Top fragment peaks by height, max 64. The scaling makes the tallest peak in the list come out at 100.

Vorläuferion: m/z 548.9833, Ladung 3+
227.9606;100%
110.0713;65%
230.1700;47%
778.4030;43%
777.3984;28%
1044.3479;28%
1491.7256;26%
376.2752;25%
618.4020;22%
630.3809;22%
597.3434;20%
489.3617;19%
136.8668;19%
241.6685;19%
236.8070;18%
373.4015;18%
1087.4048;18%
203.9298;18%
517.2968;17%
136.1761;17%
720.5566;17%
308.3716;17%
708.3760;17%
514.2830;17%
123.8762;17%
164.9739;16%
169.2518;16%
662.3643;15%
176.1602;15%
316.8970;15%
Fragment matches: 376.2752 y1 | 489.3617 y2 | 618.4020 y3 | 662.3643 b4 | 777.3984 b5 | 514.2830 b7^2 | 110.0713 imm H | 230.1700 tag ion
Best match: (+229.16)-DGFIDLHELK(+229.16)
Match confidence: 99%
Other contenders: none in contention
Elemental formula: C70[13C]8H123N15[15N]2O21
Theoretical neutral mass: 1643.9289 Da
Mass error: -0.5 ppm
Share of listed intensity explained: 32%
Cleavages seen: 5 of 9
Precursor neutral mass: 1643.928 Da
Stretches of unproven order: D1-I4, L6-H7

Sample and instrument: The sample was obtained from Drosophila melanogaster. Recorded for this sample: material: embryos; time: 18-24 h after egg laying; extract: anti-HA immunoprecipitation; mixed conditions: BRWD3-HA IP and Oregon-R control IP, 3 replicates each. The peptides come from proteins digested with trypsin. Note that the data were acquired on Orbitrap Fusion with HCD fragmentation.